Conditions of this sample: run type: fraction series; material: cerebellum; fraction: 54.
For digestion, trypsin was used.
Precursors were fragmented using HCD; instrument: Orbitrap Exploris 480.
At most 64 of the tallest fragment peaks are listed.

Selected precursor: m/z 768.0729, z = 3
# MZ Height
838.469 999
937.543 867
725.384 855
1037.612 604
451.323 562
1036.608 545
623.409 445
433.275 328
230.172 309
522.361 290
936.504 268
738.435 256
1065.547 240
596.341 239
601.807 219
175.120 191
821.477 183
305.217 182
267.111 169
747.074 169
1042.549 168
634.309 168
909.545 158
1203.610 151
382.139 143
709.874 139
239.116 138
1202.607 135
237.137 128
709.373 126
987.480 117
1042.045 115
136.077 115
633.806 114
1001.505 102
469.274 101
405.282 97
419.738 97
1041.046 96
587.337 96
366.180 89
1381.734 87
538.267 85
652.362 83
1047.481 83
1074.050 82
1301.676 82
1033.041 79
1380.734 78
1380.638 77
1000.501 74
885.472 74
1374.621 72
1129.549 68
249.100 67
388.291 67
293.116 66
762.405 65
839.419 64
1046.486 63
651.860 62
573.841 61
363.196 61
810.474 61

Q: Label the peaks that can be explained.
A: imm(Y) = 136.077 | int. VH = 237.137 | int. HE-CO = 239.116 | int. HE-H2O = 249.100 | int. HE = 267.111 | int. YE = 293.116 | intact tag = 305.217 | int. VHE = 366.180 | int. HED = 382.139 | a1 = 405.282 | b1 = 433.275 | y1 = 451.323 | y2 = 522.361 | b7(2+) = 587.337 | b2 = 596.341 | y8-CH4SO(2+) = 601.807 | y3 = 623.409 | y8(2+) = 633.806 | y8(2+) 13C = 634.309 | b8(2+) = 651.860 | b8(2+) 13C = 652.362 | b9(2+) = 709.373 | b9(2+) 13C = 709.874 | b3 = 725.384 | y4 = 738.435 | a4 = 810.474 | y5-CH4SO = 821.477 | b4 = 838.469 | y5 = 885.472 | a5 = 909.545 | y6-CH4SO = 936.504 | b5 = 937.543 | y6 = 1000.501 | b6 = 1036.608 | b6 13C = 1037.612 | y7-CH4SO = 1065.547 | y7 = 1129.549 | y8-CH4SO = 1202.607 | y8-CH4SO 13C = 1203.610 | y9-CH4SO = 1301.676

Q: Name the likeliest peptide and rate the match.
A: (+304.21)-QYELVVHEDM(+15.99)DTAK(+304.21)
Confidence in the match: near certain
Other contenders: none close

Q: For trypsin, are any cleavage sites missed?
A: There are none.